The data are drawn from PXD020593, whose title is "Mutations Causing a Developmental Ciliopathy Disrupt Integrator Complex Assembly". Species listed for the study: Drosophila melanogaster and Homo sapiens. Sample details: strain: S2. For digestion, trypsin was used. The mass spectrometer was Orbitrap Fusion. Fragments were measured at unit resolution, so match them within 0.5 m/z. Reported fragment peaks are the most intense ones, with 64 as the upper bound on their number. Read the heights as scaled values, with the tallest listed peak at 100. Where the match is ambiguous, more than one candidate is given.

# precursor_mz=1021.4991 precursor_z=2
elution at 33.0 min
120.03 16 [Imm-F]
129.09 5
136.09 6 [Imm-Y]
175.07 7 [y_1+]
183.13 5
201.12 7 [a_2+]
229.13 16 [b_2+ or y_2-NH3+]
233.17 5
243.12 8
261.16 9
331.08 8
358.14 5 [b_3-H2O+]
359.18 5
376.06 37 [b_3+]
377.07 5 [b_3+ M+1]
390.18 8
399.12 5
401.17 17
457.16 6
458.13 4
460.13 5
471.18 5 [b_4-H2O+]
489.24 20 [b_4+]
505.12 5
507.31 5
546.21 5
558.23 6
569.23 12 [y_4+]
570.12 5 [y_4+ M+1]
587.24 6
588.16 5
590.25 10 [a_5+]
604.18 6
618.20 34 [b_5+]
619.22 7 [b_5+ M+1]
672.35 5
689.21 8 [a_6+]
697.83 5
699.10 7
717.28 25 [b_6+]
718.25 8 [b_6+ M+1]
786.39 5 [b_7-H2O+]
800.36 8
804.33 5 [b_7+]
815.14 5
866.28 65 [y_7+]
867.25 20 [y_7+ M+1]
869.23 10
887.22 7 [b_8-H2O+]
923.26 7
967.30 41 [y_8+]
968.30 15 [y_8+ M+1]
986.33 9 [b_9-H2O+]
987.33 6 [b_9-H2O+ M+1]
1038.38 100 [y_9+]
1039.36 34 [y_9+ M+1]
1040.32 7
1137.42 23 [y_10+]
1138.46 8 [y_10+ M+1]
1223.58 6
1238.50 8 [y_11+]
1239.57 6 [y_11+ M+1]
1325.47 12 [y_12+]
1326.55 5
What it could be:
* DLFLEVSTVATPAEC[Carbamidomethyl]YAR | 99%
Modified residues: carbamidomethylation on C15 | Theoretical neutral mass: 2040.9826 Da | Mass error: +0.5 ppm | Explained intensity: 76% | Protein match: LD46502p (qkr58E-3, Q95TJ8) | Neutral mass: 2040.984 Da | Residues whose order the peaks leave open: D1-F3, P12-E14, C15-A17